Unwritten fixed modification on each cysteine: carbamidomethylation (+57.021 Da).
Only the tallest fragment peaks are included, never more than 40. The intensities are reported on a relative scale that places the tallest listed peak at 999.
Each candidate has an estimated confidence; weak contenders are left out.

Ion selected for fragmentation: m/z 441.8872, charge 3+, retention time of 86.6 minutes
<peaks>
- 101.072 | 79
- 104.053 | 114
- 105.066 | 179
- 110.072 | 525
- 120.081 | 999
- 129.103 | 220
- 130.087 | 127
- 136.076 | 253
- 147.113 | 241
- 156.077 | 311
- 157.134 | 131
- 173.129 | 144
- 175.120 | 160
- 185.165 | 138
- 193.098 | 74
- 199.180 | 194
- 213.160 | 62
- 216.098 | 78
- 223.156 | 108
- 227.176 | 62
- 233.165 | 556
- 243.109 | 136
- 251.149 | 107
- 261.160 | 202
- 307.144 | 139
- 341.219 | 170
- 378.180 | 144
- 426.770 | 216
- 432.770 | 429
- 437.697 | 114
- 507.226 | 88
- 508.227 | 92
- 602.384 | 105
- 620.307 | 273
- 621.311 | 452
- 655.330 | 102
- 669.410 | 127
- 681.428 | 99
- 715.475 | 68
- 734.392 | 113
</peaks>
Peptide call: ILNLTCSASGCK
Conf.: very low
Runners-up: SQSGHMLLNLSH (very low)
Annotation (best match):
* 147.11 = y1
* 307.14 = y2
* 227.18 = b2
* 341.22 = b3
* 129.10 = y1-H2O
* 130.09 = y1-NH3
* 199.18 = a2

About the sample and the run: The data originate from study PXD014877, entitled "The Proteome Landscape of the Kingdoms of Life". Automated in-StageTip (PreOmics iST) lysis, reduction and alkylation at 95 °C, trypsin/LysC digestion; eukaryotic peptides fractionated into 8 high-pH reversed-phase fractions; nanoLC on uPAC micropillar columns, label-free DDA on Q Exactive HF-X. Recorded for this sample: organism: Gallus gallus; fraction: high-pH fraction 7. Digest: trypsin. Fragmentation method: HCD.